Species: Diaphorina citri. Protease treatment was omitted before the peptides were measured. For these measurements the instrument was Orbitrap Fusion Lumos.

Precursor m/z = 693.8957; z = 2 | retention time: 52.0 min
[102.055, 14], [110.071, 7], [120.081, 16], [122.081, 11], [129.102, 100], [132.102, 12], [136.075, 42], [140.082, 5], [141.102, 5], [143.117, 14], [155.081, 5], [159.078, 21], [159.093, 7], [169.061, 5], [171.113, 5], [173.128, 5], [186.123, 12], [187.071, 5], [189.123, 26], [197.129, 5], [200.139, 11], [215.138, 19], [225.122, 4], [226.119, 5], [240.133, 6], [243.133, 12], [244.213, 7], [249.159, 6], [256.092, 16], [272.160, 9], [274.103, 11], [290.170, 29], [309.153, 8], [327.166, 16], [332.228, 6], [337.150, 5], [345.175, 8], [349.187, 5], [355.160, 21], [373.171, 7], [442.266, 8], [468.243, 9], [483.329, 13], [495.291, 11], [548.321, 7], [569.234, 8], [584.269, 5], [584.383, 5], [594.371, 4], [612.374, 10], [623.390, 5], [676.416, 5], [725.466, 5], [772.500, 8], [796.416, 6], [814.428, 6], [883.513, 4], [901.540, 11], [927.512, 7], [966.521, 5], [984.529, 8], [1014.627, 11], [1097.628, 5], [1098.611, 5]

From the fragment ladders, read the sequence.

The precursor ion (m/z 693.8957, charge 2+) has a neutral mass of 1385.777 Da.

Starting from water plus a proton (19.018), the y series reads from the C-terminus:
y1 132.102: +113.084 = L/I
y2 189.123: +57.021 = G
y3 290.170: +101.047 = T
y? 901.540: +611.370 = an unread stretch
y? 1014.627: +113.087 = L/I
Gap between the last y ion and the whole peptide (MH+): 372.16 = perhaps W + W

The b series is read from the N-terminus and starts from a proton (1.007):
b? 187.071: +186.064 = perhaps W, or A + D, or E + G (order unknown)
b? 274.103: +87.032 = S
b? 373.171: +99.068 = V
b? 814.428: +441.257 = an unread stretch
b? 927.512: +113.084 = L/I
b? 984.529: +57.017 = G
b? 1097.628: +113.099 = L/I
(MH+ - H2O) less the final b ion: 271.15 = perhaps D + R (order unknown)

Given the precursor mass, the b ion at 814.428 and the y ion at 901.540 break bonds that are 328.18 apart: an unread stretch

Sequence with mass gaps: <186.064>SVL<328.18>LGLTGL. I and L are not distinguished.

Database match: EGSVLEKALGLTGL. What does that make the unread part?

Gap 186.064 -> EG (186.064)
Gap 328.18 -> EKA (328.175)
Whole peptide: calculated 1385.777 Da, measured 1385.777.

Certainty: 0.99
Fragment matches: 290.170 y3, 189.123 y2, 159.078 a2, 355.160 b4-H2O, 256.092 b3-H2O, 102.055 a1, 132.102 y1, 1014.627 y10, 274.103 b3, 901.540 y9, 468.243 b5-H2O, 272.160 y3-H2O, 442.266 y5-H2O, 984.529 b10, 345.175 a4, 927.512 b9, 373.171 b4, 814.428 b8, 796.416 b8-H2O, 1097.628 b11, 171.113 y2-H2O, 966.521 b10-H2O, 169.061 b2-H2O, 187.071 b2